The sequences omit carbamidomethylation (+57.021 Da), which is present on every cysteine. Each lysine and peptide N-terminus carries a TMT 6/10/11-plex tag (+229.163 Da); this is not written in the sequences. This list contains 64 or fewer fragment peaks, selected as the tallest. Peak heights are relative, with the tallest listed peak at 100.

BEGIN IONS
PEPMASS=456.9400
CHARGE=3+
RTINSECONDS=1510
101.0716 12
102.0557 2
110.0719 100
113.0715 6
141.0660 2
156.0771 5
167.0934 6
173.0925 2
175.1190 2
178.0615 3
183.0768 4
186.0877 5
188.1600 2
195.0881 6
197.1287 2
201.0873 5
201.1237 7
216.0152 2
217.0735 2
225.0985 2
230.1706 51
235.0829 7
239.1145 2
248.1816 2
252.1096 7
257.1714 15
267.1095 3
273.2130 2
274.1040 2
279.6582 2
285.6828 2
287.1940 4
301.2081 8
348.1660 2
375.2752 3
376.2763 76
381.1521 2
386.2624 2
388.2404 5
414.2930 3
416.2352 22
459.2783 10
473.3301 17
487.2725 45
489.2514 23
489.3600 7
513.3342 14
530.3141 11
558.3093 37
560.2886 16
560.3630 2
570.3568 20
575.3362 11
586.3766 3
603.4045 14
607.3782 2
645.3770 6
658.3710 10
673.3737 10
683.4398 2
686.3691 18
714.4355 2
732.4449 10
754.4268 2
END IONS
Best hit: GEAAQLGHK - 99%
Modified residues: only the fixed ones
Bonds covered: 8 of 8
Organism: Mus musculus
Observed mass: 1367.798 Da
Order taken from the database: none
Assignments:
ion	m/z
imm. Q	101.07
imm. E	102.06
imm. H	110.07
int(GH-CO)	167.09
int(EA-CO)	173.09
int(EA-H2O)	183.08
int(GH)	195.09
int(EA)	201.09
whole tag	230.17
y2++	257.17
y3++	285.68
b1	287.19
y1	376.28
a2	388.24
b2	416.24
a3	459.28
b3	487.27
y2	513.33
a4	530.31
b4	558.31
y3	570.36
a5	658.37
y4	683.44
b5	686.37

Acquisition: Taxon: Mus musculus. Sample details: material: skeletal muscle. The digestion used trypsin. Acquisition instrument: Q Exactive HF.